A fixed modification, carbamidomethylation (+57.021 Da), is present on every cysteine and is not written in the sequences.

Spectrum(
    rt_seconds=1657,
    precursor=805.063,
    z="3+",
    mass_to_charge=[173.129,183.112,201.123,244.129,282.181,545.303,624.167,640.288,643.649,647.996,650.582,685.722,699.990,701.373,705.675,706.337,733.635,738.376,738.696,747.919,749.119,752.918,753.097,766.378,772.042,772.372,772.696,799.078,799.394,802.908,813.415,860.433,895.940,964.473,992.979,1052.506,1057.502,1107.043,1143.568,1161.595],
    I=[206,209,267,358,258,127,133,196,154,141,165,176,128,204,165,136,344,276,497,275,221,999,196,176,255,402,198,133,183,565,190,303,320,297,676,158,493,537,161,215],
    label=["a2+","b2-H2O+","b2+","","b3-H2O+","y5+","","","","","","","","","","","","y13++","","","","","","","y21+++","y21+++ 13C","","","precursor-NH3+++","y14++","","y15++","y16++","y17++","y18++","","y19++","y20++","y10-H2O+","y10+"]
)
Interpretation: VTVEGHADERGTPEYNIALGER (90%)
Share of listed intensity explained: 52% | Measured neutral mass: 2412.167 Da

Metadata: Enzyme: trypsin. Fragmentation was carried out by HCD, with LTQ Orbitrap Elite as the instrument.